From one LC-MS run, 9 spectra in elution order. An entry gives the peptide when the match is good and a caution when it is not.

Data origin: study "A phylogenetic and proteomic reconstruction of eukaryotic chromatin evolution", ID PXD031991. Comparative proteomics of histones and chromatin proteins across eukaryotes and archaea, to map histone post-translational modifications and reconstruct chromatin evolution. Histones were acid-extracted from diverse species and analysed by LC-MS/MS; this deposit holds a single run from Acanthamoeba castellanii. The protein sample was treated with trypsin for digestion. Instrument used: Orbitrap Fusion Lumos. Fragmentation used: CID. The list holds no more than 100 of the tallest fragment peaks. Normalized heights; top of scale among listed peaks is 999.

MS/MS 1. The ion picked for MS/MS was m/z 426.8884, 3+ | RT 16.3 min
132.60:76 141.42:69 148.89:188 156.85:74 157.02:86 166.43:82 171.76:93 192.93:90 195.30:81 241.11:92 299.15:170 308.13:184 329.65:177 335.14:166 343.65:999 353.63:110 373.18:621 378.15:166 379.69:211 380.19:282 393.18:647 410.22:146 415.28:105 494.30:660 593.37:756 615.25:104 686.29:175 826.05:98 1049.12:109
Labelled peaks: 308.13 (b5^2); 335.14 (b6-NH3^2); 343.65 (b6^2); 393.18 (b7^2); 494.30 (y4); 593.37 (y5); 615.25 (b5); 686.29 (b6)
Potential peptides:
- THTM[Oxidation]QAVAIYK | medium, 65%

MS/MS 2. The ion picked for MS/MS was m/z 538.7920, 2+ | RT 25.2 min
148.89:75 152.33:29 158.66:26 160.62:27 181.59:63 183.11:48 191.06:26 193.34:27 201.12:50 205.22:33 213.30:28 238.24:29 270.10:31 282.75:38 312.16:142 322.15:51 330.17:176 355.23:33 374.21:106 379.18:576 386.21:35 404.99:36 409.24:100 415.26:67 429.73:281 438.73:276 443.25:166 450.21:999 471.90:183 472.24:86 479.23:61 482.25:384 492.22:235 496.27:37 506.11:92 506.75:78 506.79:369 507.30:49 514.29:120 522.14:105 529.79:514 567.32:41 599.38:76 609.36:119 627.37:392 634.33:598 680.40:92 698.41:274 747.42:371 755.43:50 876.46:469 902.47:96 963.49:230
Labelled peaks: 183.11 (b2-H2O); 201.12 (b2); 312.16 (b3-H2O); 322.15 (y2); 330.17 (b3); 374.21 (y6^2); 379.18 (y3); 415.26 (a4); 429.73 (y7-H2O^2); 438.73 (y7^2); 443.25 (b4); 450.21 (y4); 482.25 (y8^2); 506.79 (precursor-CH4SO^2); 514.29 (internal-SELK[Propionyl]); 529.79 (precursor-H2O^2); 599.38 (a5); 609.36 (b5-H2O); 627.37 (b5); 634.33 (y5); 680.40 (b6-H2O); 698.41 (b6); 747.42 (y6); 755.43 (b7); 876.46 (y7); 902.47 (b8); 963.49 (y8)
Potential peptides:
- ISELK[Propionyl]AGM[Oxidation]R | fairly high, 90%
Mass error: -0.1 ppm

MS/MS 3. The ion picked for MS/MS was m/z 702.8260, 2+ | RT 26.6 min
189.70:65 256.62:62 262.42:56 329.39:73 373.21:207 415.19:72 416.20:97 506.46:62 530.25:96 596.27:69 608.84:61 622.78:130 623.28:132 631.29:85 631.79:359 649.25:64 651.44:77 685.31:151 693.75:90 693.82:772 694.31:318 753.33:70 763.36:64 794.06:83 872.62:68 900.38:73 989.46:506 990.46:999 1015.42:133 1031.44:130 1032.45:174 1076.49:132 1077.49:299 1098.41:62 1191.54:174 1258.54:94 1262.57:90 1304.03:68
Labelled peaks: 373.21 (y3); 415.19 (b5); 623.28 (b7-H2O); 631.29 (y11^2); 631.79 (y11^2 M+1); 763.36 (y6); 900.38 (b9-NH3); 989.46 (y8); 990.46 (y8 M+1); 1031.44 (b10); 1032.45 (b10 M+1); 1076.49 (y9); 1077.49 (y9 M+1)
Potential peptides:
- AAANSPEEFNPEK via the M+1 peak | fairly high, 85%

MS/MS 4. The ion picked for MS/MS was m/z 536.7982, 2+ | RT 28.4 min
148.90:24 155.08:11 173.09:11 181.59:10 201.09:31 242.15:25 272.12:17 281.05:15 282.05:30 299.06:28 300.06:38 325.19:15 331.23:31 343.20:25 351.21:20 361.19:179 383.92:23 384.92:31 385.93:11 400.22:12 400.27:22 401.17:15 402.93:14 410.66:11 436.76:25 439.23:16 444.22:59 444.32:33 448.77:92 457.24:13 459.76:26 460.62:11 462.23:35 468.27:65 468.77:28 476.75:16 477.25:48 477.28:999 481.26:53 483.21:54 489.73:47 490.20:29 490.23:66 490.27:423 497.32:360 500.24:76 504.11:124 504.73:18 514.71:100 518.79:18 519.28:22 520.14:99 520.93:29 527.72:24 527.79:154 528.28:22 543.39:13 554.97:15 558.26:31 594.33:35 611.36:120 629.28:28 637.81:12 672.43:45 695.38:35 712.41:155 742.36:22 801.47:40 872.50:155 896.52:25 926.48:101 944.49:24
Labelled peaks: 173.09 (a2); 201.09 (b2); 272.12 (b3); 331.23 (y2); 401.17 (b4); 436.76 (y7^2); 444.32 (y3); 527.79 (precursor-H2O^2); 528.28 (precursor-NH3^2); 543.39 (y4); 629.28 (b6); 672.43 (y5); 742.36 (b7); 801.47 (y6); 872.50 (y7); 926.48 (b8)
Potential peptides:
- AEAEEVLK[Propionyl]K | medium, 75%

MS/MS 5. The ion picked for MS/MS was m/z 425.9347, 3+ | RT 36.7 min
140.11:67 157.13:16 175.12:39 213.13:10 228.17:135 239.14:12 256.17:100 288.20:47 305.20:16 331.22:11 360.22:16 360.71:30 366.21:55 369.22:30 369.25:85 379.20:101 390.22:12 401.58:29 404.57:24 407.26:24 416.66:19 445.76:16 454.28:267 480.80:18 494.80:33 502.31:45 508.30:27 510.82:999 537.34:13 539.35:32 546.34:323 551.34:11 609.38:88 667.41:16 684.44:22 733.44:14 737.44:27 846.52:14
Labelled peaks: 157.13 (a1); 175.12 (y1); 213.13 (y3^2); 228.17 (a2); 239.14 (b2-NH3); 256.17 (b2); 288.20 (y2); 305.20 (y4^2); 360.71 (y5-NH3^2); 369.22 (y5^2); 369.25 (b3); 445.76 (y7-NH3^2); 454.28 (y7^2); 494.80 (b8^2); 502.31 (y8-NH3^2); 510.82 (y8^2); 539.35 (b5); 546.34 (y9^2); 551.34 (b9^2); 609.38 (y4); 667.41 (b6); 737.44 (y5)
Potential peptides:
- [Propionyl]-KALGLQK[Propionyl]HLR | low, 60%
- K[Propionyl]ALGLQK[Propionyl]HLR | very low, 30%

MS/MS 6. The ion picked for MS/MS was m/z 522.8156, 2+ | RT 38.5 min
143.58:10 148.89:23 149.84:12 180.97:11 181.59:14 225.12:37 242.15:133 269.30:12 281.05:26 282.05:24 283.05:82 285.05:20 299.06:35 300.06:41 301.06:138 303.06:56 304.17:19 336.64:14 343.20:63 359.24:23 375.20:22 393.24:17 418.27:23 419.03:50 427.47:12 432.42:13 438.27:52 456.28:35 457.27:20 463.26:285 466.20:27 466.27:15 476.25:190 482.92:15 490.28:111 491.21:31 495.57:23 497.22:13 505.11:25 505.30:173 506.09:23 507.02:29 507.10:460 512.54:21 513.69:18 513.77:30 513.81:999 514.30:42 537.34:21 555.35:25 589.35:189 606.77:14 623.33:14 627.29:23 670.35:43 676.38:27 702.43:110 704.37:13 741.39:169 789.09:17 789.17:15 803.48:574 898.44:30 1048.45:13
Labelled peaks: 225.12 (b2-NH3); 242.15 (b2); 343.20 (b3); 359.24 (y2); 393.24 (y6-H2O^2); 438.27 (b4-H2O); 456.28 (b4); 457.27 (y7-H2O^2); 466.27 (y7^2); 490.28 (y3); 513.81 (precursor-H2O^2); 514.30 (precursor-NH3^2); 537.34 (b5-H2O); 555.35 (b5); 589.35 (y4); 702.43 (y5); 803.48 (y6)
Potential peptides:
- LQTIVMK[Propionyl]R | fairly high, 90%
Mass error: +0.5 ppm

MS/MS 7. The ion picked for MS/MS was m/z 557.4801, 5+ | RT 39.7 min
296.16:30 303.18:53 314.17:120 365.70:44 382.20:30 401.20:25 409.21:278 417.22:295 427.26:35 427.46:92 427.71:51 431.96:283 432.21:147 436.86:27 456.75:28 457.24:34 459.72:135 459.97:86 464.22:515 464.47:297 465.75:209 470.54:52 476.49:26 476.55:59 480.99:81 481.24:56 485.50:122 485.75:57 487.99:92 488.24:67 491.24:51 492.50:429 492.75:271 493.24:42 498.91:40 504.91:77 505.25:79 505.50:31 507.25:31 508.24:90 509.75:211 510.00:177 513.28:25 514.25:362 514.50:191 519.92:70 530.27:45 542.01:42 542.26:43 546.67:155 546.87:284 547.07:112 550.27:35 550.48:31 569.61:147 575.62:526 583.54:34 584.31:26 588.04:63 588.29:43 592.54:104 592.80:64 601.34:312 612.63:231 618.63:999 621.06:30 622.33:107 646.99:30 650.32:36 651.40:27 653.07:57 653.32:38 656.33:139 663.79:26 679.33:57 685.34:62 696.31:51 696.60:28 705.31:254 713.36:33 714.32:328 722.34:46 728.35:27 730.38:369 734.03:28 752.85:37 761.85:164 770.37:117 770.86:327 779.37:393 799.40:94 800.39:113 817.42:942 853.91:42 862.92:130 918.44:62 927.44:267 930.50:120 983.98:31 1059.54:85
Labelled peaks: 296.16 (internal-K[Propionyl]E-H2O); 303.18 (y2); 314.17 (internal-K[Propionyl]E); 365.70 (y5^2); 401.20 (internal-SEK[Propionyl]); 409.21 (y6^2); 417.22 (y3); 427.26 (internal-IK[Propionyl]E); 456.75 (y7-H2O^2); 457.24 (y7-NH3^2); 465.75 (y7^2); 476.55 (b14^3); 530.27 (y8^2); 575.62 (b16^3); 584.31 (y4-NH3); 601.34 (y4); 618.63 (b17^3); 622.33 (y9^2); 656.33 (b18^3); 663.79 (b13^2); 685.34 (b19^3); 696.60 (precursor^4); 705.31 (b14-H2O^2); 713.36 (y5-NH3); 714.32 (b14^2); 728.35 (b20^3); 730.38 (y5); 761.85 (b15-H2O^2); 770.86 (b15^2); 799.40 (y6-H2O); 800.39 (y6-NH3); 817.42 (y6); 853.91 (b16-H2O^2); 862.92 (b16^2); 918.44 (b17-H2O^2); 927.44 (b17^2); 930.50 (y7); 983.98 (b18^2); 1059.54 (y8)
Potential peptides:
- EHAEHAAGHLSADTIK[Propionyl]EISEK[Propionyl]NQR | low, 40%

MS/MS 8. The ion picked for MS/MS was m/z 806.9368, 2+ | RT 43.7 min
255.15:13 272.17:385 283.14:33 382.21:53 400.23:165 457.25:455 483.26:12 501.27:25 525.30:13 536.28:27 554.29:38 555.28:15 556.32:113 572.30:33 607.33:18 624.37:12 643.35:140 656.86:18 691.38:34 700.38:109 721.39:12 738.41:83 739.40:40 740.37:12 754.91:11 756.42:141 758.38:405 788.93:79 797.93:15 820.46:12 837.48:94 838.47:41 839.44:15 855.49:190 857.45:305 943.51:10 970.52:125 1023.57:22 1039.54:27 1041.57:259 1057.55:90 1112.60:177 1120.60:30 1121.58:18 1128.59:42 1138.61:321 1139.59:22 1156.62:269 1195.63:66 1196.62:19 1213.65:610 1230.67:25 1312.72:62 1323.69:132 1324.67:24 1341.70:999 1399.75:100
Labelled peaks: 255.15 (y2-NH3); 272.17 (y2); 283.14 (b3-H2O); 382.21 (b4-H2O); 400.23 (y3); 457.25 (y4); 483.26 (b5-H2O); 501.27 (b5); 554.29 (b6-H2O); 555.28 (b6-NH3); 556.32 (y5); 572.30 (b6); 607.33 (b12^2); 643.35 (y6); 656.86 (y12^2); 691.38 (y13-H2O^2); 700.38 (y13^2); 738.41 (b7-H2O); 739.40 (b7-NH3); 740.37 (y7-H2O); 756.42 (b7); 758.38 (y7); 797.93 (precursor-H2O^2); 837.48 (b8-H2O); 838.47 (b8-NH3); 839.44 (y8-H2O); 855.49 (b8); 857.45 (y8); 970.52 (b9); 1039.54 (b10-H2O); 1041.57 (y9); 1057.55 (b10); 1112.60 (y10); 1138.61 (b11-H2O); 1139.59 (b11-NH3); 1156.62 (b11); 1195.63 (b12-H2O); 1196.62 (b12-NH3); 1213.65 (b12); 1312.72 (y12); 1323.69 (b13-H2O); 1324.67 (b13-NH3); 1341.70 (b13); 1399.75 (y13)
Potential peptides:
- NVSVTAK[Propionyl]VDSVGQPR | fairly high, 90%
Mass error: +0.6 ppm

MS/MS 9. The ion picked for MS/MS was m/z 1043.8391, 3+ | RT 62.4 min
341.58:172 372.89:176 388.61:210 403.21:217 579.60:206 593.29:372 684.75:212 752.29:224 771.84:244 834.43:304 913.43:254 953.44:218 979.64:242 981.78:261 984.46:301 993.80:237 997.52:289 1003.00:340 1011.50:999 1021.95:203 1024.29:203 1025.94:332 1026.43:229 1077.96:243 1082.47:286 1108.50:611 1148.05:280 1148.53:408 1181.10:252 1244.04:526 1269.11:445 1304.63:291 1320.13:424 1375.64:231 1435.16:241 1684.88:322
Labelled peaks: 593.29 (y5); 752.29 (b9-H2O); 834.43 (y7); 913.43 (y15^2); 1003.00 (y17-NH3^2); 1011.50 (y17^2); 1108.50 (b12); 1148.53 (b22^2); 1269.11 (b24^2); 1304.63 (b14); 1375.64 (b26-NH3^2)
Potential peptides:
- GSGGFGGSYGPK[Propionyl]PVETGK[Propionyl]EYEVQITETSR | very low, 35%